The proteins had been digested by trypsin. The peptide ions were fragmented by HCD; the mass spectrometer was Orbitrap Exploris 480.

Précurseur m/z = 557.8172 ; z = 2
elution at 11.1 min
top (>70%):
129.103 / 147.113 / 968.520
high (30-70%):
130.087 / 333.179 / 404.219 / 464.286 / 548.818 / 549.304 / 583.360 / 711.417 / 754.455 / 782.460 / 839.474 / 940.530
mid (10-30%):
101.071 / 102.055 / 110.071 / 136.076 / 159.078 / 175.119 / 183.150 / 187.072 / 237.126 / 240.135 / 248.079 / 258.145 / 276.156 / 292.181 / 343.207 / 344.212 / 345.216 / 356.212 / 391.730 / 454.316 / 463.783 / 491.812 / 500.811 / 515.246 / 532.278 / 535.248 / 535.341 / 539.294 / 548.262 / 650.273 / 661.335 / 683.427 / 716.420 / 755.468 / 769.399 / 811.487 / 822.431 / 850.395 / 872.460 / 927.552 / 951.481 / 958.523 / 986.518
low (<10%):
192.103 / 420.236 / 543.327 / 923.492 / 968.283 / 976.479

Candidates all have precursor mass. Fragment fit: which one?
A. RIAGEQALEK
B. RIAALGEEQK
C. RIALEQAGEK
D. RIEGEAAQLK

C

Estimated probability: 99%
Fragment assignments: b_9 at 968.520, y_1-18 at 129.103, y_1 at 147.113, precursor-17^2 at 549.304, b_8 at 839.474, b_6 at 711.417, precursor-18^2 at 548.818, b_5 at 583.360, y_1-17 at 130.087, b_7 at 782.460, y_3 at 333.179, a_9 at 940.530, y_4 at 404.219, a_7 at 754.455, imm. E at 102.055, y_2 at 276.156, y_2-18 at 258.145, b_4 at 454.316, b_6^2 at 356.212, internal GE at 187.072, b_9-17 at 951.481, y_9 at 958.523, imm. Q at 101.071, internal GE-28 at 159.078, y_5-17 at 515.246, b_7^2 at 391.730, a_8 at 811.487, b_5^2 at 292.181, y_5 at 532.278, a_6 at 683.427, b_8^2 at 420.236